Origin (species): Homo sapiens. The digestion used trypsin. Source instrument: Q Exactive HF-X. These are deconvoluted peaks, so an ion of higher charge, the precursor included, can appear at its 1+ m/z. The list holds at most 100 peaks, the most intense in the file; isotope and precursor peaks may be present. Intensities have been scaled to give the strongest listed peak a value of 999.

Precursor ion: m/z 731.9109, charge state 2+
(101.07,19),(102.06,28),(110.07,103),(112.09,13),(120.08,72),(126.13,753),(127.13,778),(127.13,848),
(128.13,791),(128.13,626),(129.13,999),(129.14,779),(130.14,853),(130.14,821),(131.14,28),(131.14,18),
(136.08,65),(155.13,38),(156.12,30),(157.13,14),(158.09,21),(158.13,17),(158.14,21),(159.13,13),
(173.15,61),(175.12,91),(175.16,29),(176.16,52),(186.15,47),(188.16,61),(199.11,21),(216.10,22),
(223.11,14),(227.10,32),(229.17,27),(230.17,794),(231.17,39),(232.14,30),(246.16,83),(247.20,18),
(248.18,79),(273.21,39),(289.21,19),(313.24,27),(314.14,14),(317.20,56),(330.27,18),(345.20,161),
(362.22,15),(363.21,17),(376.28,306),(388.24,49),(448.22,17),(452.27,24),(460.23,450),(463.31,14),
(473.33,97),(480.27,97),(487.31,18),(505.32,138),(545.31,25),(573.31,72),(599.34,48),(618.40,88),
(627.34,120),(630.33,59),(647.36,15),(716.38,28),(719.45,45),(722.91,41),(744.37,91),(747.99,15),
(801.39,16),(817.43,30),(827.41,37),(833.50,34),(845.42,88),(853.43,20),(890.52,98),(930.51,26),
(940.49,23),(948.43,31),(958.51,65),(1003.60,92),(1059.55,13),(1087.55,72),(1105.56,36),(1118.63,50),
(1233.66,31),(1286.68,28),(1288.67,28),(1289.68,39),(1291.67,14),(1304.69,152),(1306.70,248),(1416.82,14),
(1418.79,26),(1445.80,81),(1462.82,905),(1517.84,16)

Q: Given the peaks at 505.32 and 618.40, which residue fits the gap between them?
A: The gap comes to 113.08. The residue that fits is leucine or isoleucine (L/I), residue mass 113.08.

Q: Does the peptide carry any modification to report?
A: Yes, report a TMT 6/10/11-plex tag on the N-terminus and a TMT 6/10/11-plex tag on K9.

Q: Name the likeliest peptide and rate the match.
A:
* [+229.1629]-DDLGNTLEK[+229.1629]: firm

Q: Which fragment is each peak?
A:
376.28  y1
505.32  y2
618.40  y3
719.45  y4
833.50  y5
890.52  y6
1003.60  y7
1118.63  y8
345.20  b1
460.23  b2
573.31  b3
630.33  b4
744.37  b5
845.42  b6
958.51  b7
1087.55  b8
487.31  y2-18
827.41  b6-18
940.49  b7-18
317.20  a1
545.31  a3
716.38  a5
817.43  a6
930.51  a7
1059.55  a8
722.91  p-18^2
1462.82  p
102.06  E immonium
230.17  cleaved tag
126.13  tag reporter
127.13  tag reporter
127.13  tag reporter
128.13  tag reporter
128.13  tag reporter
129.13  tag reporter
129.14  tag reporter
130.14  tag reporter
130.14  tag reporter
131.14  tag reporter
131.14  tag reporter
231.17  cleaved tag M+1

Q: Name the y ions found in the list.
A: y1, y2, y3, y4, y5, y6, y7 and y8.

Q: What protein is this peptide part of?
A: Isoform 2 of Core histone macro-H2A.1 (MACROH2A1, O75367-1), residues 227 to 235.

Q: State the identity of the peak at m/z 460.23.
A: That peak, m/z 460.23, is b2: the first 2 residues (DD), charge 1+.

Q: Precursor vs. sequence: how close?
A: The calculated m/z is 731.9113, so the error is -0.6 ppm.